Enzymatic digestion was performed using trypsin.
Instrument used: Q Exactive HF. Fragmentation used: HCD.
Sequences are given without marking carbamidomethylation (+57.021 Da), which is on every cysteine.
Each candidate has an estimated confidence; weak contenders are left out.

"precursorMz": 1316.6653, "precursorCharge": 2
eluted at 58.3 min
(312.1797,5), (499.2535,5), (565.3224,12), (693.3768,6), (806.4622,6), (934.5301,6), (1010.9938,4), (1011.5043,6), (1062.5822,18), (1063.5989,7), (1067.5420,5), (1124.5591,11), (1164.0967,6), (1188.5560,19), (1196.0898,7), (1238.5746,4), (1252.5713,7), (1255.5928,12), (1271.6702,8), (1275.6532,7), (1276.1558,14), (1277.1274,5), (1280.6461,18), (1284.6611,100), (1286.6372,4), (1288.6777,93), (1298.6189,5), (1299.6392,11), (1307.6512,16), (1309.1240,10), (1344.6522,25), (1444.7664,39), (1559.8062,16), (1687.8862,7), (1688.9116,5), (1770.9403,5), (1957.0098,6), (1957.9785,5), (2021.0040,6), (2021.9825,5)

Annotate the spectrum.
| m/z | ion |
|---|---|
| 312.1797 | y2 |
| 565.3224 | y5 |
| 693.3768 | y6 |
| 806.4622 | y7 |
| 934.5301 | y8 |
| 1062.5822 | y10 |
| 1288.6777 | y12 |
| 1444.7664 | y14 |
| 1559.8062 | y15 |
| 1687.8862 | y16 |
| 2021.0040 | y19 |
| 1010.9938 | y19^2 |
| 1067.5420 | y20^2 |
| 1196.0898 | y23^2 |
| 499.2535 | b5 |
| 1188.5560 | b11 |
| 1344.6522 | b13 |
| 1271.6702 | y12-NH3 |
| 1164.0967 | y23-CH4SO^2 |
| 1124.5591 | b11-CH4SO |
| 1280.6461 | b13-CH4SO |
| 1284.6611 | precursor-CH4SO^2 |
| 1307.6512 | precursor-H2O^2 |
| 1011.5043 | y19^2+i |

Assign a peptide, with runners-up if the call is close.
IQAGEIGEM[Oxidation]KDGVPEGAQLQGPVHR
Assignment confidence: firm, 99%

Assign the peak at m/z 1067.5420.
For m/z 1067.5420, the assignment is y20^2: the last 20 residues (IGEMKDGVPEGAQLQGPVHR), charge 2+.

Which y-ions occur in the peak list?
y2, y5, y6, y7, y8, y10, y12, y14, y15, y16, y19, y20 and y23.